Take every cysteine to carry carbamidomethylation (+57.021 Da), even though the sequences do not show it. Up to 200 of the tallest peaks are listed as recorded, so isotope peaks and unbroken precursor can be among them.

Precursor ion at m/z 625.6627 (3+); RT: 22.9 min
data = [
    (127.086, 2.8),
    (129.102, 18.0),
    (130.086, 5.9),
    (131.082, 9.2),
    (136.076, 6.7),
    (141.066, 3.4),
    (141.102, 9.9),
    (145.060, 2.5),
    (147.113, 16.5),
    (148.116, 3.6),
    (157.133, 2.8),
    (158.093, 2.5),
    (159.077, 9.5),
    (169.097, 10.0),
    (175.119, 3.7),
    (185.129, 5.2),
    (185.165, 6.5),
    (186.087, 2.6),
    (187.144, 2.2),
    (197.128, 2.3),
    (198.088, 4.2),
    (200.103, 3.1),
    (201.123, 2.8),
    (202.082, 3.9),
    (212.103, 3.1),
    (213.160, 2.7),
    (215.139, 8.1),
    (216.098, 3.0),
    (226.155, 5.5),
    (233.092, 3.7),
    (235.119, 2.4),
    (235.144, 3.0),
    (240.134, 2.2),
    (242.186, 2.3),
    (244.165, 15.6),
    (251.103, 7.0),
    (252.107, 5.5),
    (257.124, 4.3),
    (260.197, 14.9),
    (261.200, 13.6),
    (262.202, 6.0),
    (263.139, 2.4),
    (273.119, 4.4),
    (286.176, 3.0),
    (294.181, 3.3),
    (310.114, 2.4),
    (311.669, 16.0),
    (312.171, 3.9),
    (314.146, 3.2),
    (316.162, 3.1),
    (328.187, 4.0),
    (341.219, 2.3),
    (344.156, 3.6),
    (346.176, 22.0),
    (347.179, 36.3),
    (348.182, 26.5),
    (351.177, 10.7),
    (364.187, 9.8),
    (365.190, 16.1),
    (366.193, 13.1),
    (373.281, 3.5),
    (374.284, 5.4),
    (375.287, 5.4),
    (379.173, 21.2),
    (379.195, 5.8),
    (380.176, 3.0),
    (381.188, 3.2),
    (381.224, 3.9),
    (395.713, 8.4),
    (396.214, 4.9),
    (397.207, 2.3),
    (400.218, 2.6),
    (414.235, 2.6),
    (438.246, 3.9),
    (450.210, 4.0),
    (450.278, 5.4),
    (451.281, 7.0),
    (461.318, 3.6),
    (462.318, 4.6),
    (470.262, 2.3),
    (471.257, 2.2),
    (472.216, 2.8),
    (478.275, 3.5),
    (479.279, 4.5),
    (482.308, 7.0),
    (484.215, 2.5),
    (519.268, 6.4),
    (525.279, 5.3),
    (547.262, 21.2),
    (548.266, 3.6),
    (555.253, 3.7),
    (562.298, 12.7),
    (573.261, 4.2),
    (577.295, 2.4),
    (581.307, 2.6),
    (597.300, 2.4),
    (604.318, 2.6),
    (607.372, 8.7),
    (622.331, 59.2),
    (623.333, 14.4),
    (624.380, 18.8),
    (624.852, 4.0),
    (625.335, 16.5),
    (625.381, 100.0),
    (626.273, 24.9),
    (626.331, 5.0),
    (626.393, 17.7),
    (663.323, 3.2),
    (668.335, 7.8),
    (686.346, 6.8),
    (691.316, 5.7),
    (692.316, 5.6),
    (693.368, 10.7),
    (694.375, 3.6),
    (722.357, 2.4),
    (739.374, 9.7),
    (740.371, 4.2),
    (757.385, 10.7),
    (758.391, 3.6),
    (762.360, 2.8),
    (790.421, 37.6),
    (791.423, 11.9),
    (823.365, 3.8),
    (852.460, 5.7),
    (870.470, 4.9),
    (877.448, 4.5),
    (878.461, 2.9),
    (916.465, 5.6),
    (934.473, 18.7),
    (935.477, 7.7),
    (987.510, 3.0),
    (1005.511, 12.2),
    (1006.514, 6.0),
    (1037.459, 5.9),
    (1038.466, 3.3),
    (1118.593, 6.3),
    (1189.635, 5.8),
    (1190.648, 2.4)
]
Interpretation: ASGGAQTLALAGSPAPSGHPK
Probability correct: 99%
Mods: none
Elemental formula: C80H131N25O27
Error: +0.9 ppm
Intensity explained: 49%
Cleavages seen: 19 of 20
Order taken from the database: A1-S2
Identified fragments: y1-H2O 129.102; y1-NH3 130.086; a2 131.082; b2-H2O 141.066; int. PA-CO 141.102; int. SG 145.060; y1 147.113; y1 M+1 148.116; int. LA-CO 157.133; b2 159.077; int. PA 169.097; int. LA 185.129; int. GGA 186.087; int. TL-CO 187.144; int. TL-H2O 197.128; b3-H2O 198.088; int. AQ 200.103; int. SGG 202.082; int. TL 215.139; b3 216.098; y2-H2O 226.155; int. HP 235.119; y2 244.165; int. GAQ 257.124; b4 273.119; int. TLA 286.176; y6^2 311.669; y6^2 M+1 312.171; int. GGAQ 314.146; a5 316.162; b5 344.156; int. PSGH 379.173; int. PSGH M+1 380.176; y3 381.224; y8^2 395.713; y8^2 M+1 396.214; int. AQTL 414.235; y4 438.246; b6 472.216; y5 525.279; int. PAPSGH 547.262; int. PAPSGH M+1 548.266; b7-H2O 555.253; b7 573.261; y6-H2O 604.318; y6 622.331; y6 M+1 623.333; b8-H2O 668.335; b8 686.346; y7 693.368; y7 M+1 694.375; b9-H2O 739.374; b9-H2O M+1 740.371; b9 757.385; b9 M+1 758.391; y8 790.421; y8 M+1 791.423; b10-H2O 852.460; b10 870.470; y9 877.448; y10-H2O 916.465; y10 934.473; y10 M+1 935.477; y11 1005.511; y11 M+1 1006.514; y12 1118.593; y13 1189.635; y13 M+1 1190.648

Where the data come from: Taxonomy: Homo sapiens. Recorded for this sample: clinical group: histologically normal; time: adult; material: monocytes; extract: basic reversed-phase peptide fractionation; method: basic reversed-phase fractionation, LTQ Orbitrap Elite; fraction: 08. Fragmentation | HCD.